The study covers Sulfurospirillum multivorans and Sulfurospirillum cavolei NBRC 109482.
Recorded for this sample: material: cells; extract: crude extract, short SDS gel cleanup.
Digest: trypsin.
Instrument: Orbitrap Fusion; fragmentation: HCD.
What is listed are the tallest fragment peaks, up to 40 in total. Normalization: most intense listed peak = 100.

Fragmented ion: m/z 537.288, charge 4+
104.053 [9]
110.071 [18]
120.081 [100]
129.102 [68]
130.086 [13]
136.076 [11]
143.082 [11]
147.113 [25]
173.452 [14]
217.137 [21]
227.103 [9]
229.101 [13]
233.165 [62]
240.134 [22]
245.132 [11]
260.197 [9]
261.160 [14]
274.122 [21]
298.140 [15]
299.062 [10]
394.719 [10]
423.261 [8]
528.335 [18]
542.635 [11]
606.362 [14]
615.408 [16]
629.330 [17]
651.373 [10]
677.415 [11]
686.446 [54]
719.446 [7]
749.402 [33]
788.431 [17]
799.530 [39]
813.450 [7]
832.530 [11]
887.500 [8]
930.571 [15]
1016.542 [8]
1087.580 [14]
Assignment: FLMEKPEAIAEVHLDYLK
Reliability: 0.99
Modified residues: none
Formula: C100H156N22O28S
Theoretical neutral mass: 2145.1180 Da
Protein match: S-methylmethionine:homocysteine methyltransferase (mmuM, A0AA86DXW5)
Observed mass: 2145.123 Da
Order not shown by the fragments: F1-L2, M3-E4, P6-I9, L14-D15
Annotation: immonium M at 104.053, immonium H at 110.071, immonium F at 120.081, y1-H2O+ at 129.102, y1-NH3+ at 130.086, immonium Y at 136.076, y1+ at 147.113, internal LM-CO at 217.137, internal PE at 227.103, a2+ at 233.165, internal LM at 245.132, y2+ at 260.197, b2+ at 261.160, internal PEA at 298.140, y6++ at 394.719, y3+ at 423.261, y14+++ at 542.635, y16+++ at 629.330, y5+ at 651.373, y13++ at 749.402, y6+ at 788.431, y14++ at 813.450, y7+ at 887.500, y8+ at 1016.542, y9+ at 1087.580
Further peaks fit a co-eluting peptide: AAMLALEILK, charge 2, m/z 536.83; its peaks: b2+ at 143.082, b3+ at 274.122, y5+ at 615.408, y6+ at 686.446, y7+ at 799.530, y8+ at 930.571